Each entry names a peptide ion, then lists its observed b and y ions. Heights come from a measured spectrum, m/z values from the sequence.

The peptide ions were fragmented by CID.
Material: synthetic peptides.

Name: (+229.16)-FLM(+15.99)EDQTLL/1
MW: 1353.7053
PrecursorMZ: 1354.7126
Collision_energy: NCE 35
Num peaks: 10
377.2386 10 b1
490.3227 90 b2
637.3581 40 b3
766.4007 100 b4
865.3972 10 y7
881.4276 629 b5
978.4812 10 y8
1009.4862 250 b6
1110.5339 519 b7
1223.6179 999 b8

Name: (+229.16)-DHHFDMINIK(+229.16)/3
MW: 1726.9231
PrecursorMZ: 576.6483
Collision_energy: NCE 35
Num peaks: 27
245.1835 20 y2^2
310.1611 180 b3^2
345.1971 340 b1
358.7470 20 y4^2
376.2757 879 y1
383.6953 200 b4^2
424.2673 300 y5^2
441.2088 869 b5^2
482.2561 220 b2
489.3598 519 y2
506.7290 739 b6^2
555.3149 380 y7^2
563.2711 879 b7^2
603.4027 989 y3
619.3150 290 b3
620.2925 569 b8^2
623.8444 150 y8^2
676.8346 649 b9^2
692.3738 260 y9^2
716.4868 999 y4
766.3834 30 b4
847.5273 150 y5
881.4103 20 b5
962.5542 140 y6
1012.4508 20 b6
1109.6227 60 y7
1125.5349 10 b7

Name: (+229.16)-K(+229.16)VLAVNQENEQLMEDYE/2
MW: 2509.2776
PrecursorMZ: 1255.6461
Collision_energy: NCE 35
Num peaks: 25
587.4281 120 b1
670.9188 50 b8^2
686.2338 100 y5
727.9402 110 b9^2
792.4615 220 b10^2
799.3179 180 y6
856.4908 430 b11^2
870.6177 190 b4
913.0328 360 b12^2
927.3764 20 y7
969.6861 330 b5
978.5530 210 b13^2
1043.0743 280 b14^2
1083.7290 150 b6
1100.5879 999 b15^2
1170.4619 10 y9
1182.1195 260 b16^2
1211.7876 110 b7
1340.8302 140 b8
1454.8732 80 b9
1541.6061 20 y12
1583.9158 140 b10
1711.7115 100 y14
1825.0583 60 b12
1956.0989 20 b13

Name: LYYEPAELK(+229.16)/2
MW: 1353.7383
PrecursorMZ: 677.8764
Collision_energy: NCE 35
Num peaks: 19
277.1547 60 b2
345.2234 10 y4^2
376.2757 599 y1
393.7498 240 y5^2
440.2180 120 b3
458.2711 50 y6^2
489.3598 180 y2
539.8027 130 y7^2
569.2606 320 b4
618.4024 110 y3
621.3344 50 y8^2
666.3134 10 b5
689.4395 30 y4
737.3505 50 b6
786.4922 999 y5
866.3931 170 b7
915.5349 100 y6
979.4771 220 b8
1078.5981 80 y7

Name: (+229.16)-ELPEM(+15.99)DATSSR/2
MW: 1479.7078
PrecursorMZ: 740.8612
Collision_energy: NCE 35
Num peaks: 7
359.2128 285 b1
472.2969 428 b2
521.2678 999 y5
698.3922 143 b4
960.4546 428 b6
1009.4255 285 y9
1122.5095 143 y10

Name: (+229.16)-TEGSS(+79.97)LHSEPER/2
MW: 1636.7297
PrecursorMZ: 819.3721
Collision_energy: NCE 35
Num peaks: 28
304.1616 80 y2
331.2179 20 b1
377.6776 30 y6^2
401.2143 260 y3
434.2196 10 y7^2
460.2605 120 b2
511.2313 20 b7^2
517.2819 50 b3
517.7188 30 y8^2
530.2569 70 y4
554.7473 40 b8^2
561.2348 40 y9^2
589.7455 40 y10^2
604.3140 40 b4
617.2889 240 y5
619.2686 50 b9^2
654.2668 50 y11^2
732.3163 160 b11^2
754.3478 290 y6
771.3123 999 b5
867.4319 200 y7
884.3964 10 b6
1021.4553 70 b7
1034.4303 20 y8
1121.4623 30 y9
1178.4838 50 y10
1237.5299 60 b9
1463.6252 60 b11

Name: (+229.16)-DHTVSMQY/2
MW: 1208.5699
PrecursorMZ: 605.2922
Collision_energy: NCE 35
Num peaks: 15
182.0812 10 y1
310.1397 80 y2
341.6897 30 b4^2
345.1971 20 b1
385.2057 100 b5^2
441.1802 30 y3
450.7260 70 b6^2
482.2561 30 b2
514.7552 999 b7^2
528.2123 60 y4
583.3038 150 b3
627.2807 10 y5
682.3721 270 b4
769.4042 80 b5
900.4446 220 b6

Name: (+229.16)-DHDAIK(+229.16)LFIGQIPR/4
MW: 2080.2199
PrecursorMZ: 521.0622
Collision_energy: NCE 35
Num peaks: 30
241.6317 10 b2^2
272.1717 30 y2
299.1451 80 b3^2
334.6637 140 b4^2
342.2136 40 y6^2
380.2256 569 b6^3
385.2558 30 y3
391.2057 40 b5^2
415.7478 10 y7^2
417.9202 999 b7^3
466.9430 649 b8^3
472.2898 20 y8^2
482.2561 20 b2
495.6553 30 y11^3
504.6377 490 b9^3
513.3143 50 y4
566.3311 60 b11^3
570.3358 450 y5
604.0258 40 b12^3
626.3767 70 b7^2
650.9188 100 y9^2
668.3201 20 b4
683.4199 300 y6
699.9109 140 b8^2
707.4608 80 y10^2
742.9794 40 y11^2
756.4529 50 b9^2
800.4928 10 y12^2
830.4883 80 y7
943.5724 30 y8

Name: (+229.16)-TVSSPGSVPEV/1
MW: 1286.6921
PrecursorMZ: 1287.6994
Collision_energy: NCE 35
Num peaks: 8
430.2863 40 b2
517.3184 60 b3
604.3503 170 b4
684.3563 60 y7
758.4246 50 b6
845.4566 430 b7
944.5250 999 b8
1170.6204 130 b10